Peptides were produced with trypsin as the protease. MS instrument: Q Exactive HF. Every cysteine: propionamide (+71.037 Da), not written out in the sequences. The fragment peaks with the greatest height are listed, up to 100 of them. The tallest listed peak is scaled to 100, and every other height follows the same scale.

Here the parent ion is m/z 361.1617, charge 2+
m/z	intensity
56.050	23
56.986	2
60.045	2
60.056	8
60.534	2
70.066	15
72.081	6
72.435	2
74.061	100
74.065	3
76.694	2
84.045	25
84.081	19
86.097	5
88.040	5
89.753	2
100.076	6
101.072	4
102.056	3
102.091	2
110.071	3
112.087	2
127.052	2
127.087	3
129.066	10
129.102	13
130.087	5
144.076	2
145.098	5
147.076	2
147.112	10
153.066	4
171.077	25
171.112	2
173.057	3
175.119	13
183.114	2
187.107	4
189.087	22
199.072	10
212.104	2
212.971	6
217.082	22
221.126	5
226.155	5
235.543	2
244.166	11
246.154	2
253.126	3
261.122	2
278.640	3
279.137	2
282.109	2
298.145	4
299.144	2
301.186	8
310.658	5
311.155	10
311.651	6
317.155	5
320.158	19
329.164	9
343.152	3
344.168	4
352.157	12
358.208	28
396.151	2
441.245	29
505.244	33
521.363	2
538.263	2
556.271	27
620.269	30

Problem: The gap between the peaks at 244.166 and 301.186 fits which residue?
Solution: Spacing 57.020 -> glycine (G), residue mass 57.021.

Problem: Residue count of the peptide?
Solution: 7 residues long.

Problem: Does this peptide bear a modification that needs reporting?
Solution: Yes, the peptide is modified: oxidation on M3.

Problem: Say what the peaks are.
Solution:
147.112	y1 +K
244.166	y2 +P
301.186	y3 +G
358.208	y4 +G
505.244	y5 +M[+15.9949]
253.126	y5++
620.269	y6 +D
217.082	b2 +TD
129.102	y1-H2O
130.087	y1-NH3
226.155	y2-H2O
441.245	y5-CH4SO
221.126	y5-CH4SO++
556.271	y6-CH4SO
199.072	b2-H2O
74.061	a1
189.087	a2
329.164	parent-CH4SO++
352.157	parent-H2O++
212.104	int GGP
70.066	immonium P
84.081	immonium K-NH3
88.040	immonium D

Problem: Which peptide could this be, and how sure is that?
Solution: TDM[+15.9949]GGPK (firm, 99%)

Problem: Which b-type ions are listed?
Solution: b2.

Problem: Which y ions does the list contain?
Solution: y1, y2, y3, y4, y5 and y6.

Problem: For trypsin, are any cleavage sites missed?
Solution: No missed cleavages.

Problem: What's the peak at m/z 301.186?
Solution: It is y3 at m/z 301.186: the last 3 residues (GPK), charge 1+.